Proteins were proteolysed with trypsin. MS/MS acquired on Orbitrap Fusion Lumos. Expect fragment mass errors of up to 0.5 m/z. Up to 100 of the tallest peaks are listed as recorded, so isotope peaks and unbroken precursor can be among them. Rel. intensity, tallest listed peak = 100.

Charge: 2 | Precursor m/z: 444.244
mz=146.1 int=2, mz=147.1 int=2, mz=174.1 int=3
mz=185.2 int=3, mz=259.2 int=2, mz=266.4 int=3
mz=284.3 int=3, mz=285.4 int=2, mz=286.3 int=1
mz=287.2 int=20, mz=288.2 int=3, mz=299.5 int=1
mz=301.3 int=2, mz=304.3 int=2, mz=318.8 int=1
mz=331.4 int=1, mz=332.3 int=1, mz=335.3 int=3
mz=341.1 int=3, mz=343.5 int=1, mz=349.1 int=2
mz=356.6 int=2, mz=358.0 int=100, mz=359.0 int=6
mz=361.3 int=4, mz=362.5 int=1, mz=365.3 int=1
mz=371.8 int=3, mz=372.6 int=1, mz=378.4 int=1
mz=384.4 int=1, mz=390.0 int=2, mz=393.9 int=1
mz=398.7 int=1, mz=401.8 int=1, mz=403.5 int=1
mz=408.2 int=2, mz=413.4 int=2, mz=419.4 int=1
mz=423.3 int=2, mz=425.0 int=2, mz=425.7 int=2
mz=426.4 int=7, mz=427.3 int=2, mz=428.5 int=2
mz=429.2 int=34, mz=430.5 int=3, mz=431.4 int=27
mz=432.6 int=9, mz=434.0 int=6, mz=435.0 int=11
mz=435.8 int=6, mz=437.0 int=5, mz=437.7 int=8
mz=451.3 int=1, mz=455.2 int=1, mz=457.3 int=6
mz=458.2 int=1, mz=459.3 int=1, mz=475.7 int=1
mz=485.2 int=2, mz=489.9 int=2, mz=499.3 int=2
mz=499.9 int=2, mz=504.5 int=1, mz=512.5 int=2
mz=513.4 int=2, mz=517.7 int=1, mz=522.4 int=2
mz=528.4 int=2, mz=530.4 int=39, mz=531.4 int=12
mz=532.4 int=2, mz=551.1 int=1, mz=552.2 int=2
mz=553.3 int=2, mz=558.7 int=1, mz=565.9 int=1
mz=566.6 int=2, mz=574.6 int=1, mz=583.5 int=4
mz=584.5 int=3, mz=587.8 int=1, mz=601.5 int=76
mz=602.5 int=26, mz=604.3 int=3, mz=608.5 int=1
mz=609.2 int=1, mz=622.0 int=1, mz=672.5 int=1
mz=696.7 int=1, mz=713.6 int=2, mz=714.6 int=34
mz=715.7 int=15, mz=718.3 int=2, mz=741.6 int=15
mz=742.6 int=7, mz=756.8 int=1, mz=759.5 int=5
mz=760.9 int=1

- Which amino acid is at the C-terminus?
  Lysine [K].

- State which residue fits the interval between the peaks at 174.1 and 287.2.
  The step is 113.1; leucine or isoleucine (L/I) has residue mass 113.1 and matches it.

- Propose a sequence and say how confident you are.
  [Acetyl]-MLAVFHK 99%

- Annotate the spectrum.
  284.3 y2; 431.4 y3; 530.4 y4; 601.5 y5; 714.6 y6; 358.0 y6++; 174.1 b1; 287.2 b2; 457.3 b4; 741.6 b6; 432.6 y3 isotope; 458.2 b4 isotope; 531.4 y4 isotope; 602.5 y5 isotope; 715.7 y6 isotope; 742.6 b6 isotope